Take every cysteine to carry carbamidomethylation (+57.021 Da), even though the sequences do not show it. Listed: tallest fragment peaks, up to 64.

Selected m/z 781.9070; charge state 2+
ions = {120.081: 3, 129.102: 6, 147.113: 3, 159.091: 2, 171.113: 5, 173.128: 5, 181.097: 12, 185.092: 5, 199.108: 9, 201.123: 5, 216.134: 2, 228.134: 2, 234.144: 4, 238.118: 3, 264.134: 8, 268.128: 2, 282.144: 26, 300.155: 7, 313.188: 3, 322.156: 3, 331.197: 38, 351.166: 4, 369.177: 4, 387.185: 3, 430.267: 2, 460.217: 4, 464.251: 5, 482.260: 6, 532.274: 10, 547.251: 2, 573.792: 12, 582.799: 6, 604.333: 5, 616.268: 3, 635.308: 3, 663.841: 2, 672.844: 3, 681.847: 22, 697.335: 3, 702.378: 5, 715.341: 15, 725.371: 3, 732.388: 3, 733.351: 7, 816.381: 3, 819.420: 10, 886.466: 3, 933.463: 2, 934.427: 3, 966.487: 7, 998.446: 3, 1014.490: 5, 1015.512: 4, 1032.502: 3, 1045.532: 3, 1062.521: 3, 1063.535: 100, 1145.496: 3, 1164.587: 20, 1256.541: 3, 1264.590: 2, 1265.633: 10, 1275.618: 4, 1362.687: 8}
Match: ISPTTPFSQSSVPSK
Estimated probability: 0.99
Formula: C69H111N17O24; Monoisotopic mass: 1561.7988 Da; Share of listed intensity explained: 76%; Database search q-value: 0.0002; Source protein: 26S proteasome regulatory subunit RPN2 (SMACR_08623, A0A8S8ZDR2); Position in protein: 143-157; Precursor neutral mass: 1561.799 Da; Order not shown by the fragments: I1-S2
Fragment assignments: 147.11 is y1 | 234.14 is y2 | 331.20 is y3 | 430.27 is y4 | 604.33 is y6 | 732.39 is y7 | 819.42 is y8 | 966.49 is y9 | 1063.54 is y10 | 532.27 is y10 2+ | 1164.59 is y11 | 582.80 is y11 2+ | 1265.63 is y12 | 1362.69 is y13 | 681.85 is y13 2+ | 201.12 is b2 | 129.10 is y1-H2O | 216.13 is y2-H2O | 313.19 is y3-H2O | 1045.53 is y10-H2O | 573.79 is y11-H2O 2+ | 672.84 is y13-H2O 2+ | 482.26 is b5-H2O | 173.13 is a2 | 171.11 is int PT-CO | 181.10 is int PT-H2O | 185.09 is int SP | 199.11 is int PT | 282.14 is int PTT-H2O | 300.16 is int PTT | 387.19 is int SPTT | 460.22 is int PFSQ | 547.25 is int PFSQS | 120.08 is imm. F

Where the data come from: Material from Sordaria macrospora was analysed. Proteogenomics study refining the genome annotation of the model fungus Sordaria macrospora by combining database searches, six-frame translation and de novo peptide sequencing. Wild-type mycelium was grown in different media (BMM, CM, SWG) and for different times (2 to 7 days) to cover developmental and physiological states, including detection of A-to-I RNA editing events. The sample: strain: R19027 (wild type); genotype: wild type; genome: PRJNA391581; material: mycelium; time: 7 days; medium: BMM liquid medium; method: trypsin digestion, pH 8. The proteins had been digested by trypsin.